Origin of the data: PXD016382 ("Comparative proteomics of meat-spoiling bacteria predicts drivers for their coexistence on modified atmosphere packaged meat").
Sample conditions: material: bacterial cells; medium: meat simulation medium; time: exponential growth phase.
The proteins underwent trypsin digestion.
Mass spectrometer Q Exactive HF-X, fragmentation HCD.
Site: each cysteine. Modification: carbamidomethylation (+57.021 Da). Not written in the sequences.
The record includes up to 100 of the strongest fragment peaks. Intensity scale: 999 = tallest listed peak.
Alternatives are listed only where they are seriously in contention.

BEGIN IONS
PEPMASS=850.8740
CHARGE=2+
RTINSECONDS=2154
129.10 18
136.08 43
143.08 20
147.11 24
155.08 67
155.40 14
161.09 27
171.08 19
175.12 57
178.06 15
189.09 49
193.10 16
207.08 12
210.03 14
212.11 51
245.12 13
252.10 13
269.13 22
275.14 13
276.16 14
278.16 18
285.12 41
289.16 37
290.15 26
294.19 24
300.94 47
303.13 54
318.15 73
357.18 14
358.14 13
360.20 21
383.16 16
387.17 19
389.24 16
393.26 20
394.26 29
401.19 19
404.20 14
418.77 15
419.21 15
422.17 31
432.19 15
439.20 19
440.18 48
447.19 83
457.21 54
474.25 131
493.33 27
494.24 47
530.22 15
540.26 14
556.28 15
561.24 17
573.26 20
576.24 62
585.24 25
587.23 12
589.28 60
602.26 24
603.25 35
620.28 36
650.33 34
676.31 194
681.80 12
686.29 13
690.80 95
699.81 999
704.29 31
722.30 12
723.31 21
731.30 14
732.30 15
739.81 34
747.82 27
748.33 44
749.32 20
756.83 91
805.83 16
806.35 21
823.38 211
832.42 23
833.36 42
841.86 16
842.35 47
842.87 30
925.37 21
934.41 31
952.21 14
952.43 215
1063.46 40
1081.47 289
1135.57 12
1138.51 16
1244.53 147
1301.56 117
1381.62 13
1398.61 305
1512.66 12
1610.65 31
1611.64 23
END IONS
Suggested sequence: TSNPGYEEFSDNANR (confident, 99%)
Mods: none | Molecular formula: C70H101N21O29 | Calculated monoisotopic mass: 1699.7074 Da | Precursor mass error: +15.3 ppm | Matched intensity: 79% | Bond coverage: 13 of 14 | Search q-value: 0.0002 | Precursor neutral mass: 1699.733 Da | Residues whose order the peaks leave open: T1-S2
Labelled peaks: 136.08 (Imm-Y), 155.08 (int PG), 161.09 (a2), 171.08 (b2-H2O), 175.12 (y1), 189.09 (b2), 212.11 (int NP), 269.13 (int NPG), 275.14 (a3), 285.12 (b3-H2O), 289.16 (y2), 303.13 (b3), 318.15 (int PGY), 360.20 (y3), 383.16 (b4-NH3), 432.19 (int NPGY), 439.20 (b5-H2O), 440.18 (b5-NH3), 447.19 (int PGYE), 457.21 (b5), 474.25 (y4), 576.24 (int PGYEE), 589.28 (y5), 602.26 (b6-H2O), 603.25 (b6-NH3), 620.28 (b6), 676.31 (y6), 690.80 (y12-H2O(2+)), 699.81 (y12(2+)), 723.31 (int PGYEEF), 732.30 (b7-NH3), 747.82 (y13-H2O(2+)), 748.33 (y13-H2O(2+)+i), 749.32 (b7), 756.83 (y13(2+)), 806.35 (y7-NH3), 823.38 (y7), 841.86 (precursor-H2O(2+)), 842.35 (precursor-NH3(2+)), 934.41 (y8-H2O), 952.43 (y8), 1063.46 (y9-H2O), 1081.47 (y9), 1244.53 (y10), 1301.56 (y11), 1398.61 (y12), 1512.66 (y13)